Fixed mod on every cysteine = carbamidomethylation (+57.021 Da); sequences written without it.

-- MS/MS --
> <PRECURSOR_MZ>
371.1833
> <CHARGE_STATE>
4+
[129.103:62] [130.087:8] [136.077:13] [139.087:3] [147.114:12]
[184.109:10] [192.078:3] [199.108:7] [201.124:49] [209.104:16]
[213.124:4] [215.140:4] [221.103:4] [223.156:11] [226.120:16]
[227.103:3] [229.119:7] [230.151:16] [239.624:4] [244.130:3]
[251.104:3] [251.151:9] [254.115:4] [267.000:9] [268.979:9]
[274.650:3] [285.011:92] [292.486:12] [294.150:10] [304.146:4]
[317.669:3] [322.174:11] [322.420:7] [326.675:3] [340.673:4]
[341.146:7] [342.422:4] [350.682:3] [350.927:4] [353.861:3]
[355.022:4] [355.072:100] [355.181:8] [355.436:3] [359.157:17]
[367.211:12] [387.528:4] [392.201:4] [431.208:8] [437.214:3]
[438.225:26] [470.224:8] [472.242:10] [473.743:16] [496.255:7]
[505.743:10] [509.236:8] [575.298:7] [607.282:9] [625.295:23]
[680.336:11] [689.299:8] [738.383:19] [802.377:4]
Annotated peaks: y(1)-H2O at 129.103, y(1)-NH3 at 130.087, y(1) at 147.114, b(2)-H2O at 226.120, b(2)-NH3 at 227.103, y(2)-CH4SO at 230.151, b(2) at 244.130, y(2) at 294.150, b(6)++ at 340.673, b(3)-H2O at 341.146, precursor-CH4SO++++ at 355.181, b(3) at 359.157, y(3)-CH4SO at 367.211, y(3) at 431.208, y(7)-CH4SO++ at 438.225, y(7)++ at 470.224, b(4) at 472.242, y(8)-CH4SO++ at 473.743, y(4)-CH4SO at 496.255, y(8)++ at 505.743, y(5)-CH4SO at 625.295, b(6) at 680.336, y(5) at 689.299, y(6)-CH4SO at 738.383, y(6) at 802.377
Interpretation: DKDLAHIEEHM[+15.9949]K
Match probability: 99%
Modifications: oxidation on M11; Precursor error: +4.1 ppm; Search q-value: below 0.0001; Measured neutral mass: 1480.704 Da; Residues the ladder does not order: D1-K2

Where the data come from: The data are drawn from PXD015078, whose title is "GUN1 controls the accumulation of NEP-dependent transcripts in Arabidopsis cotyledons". The sample derives from Arabidopsis thaliana. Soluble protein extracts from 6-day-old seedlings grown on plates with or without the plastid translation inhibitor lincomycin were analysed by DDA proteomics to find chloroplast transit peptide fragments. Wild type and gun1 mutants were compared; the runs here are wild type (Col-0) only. The protease here was trypsin. MS used: Q Exactive.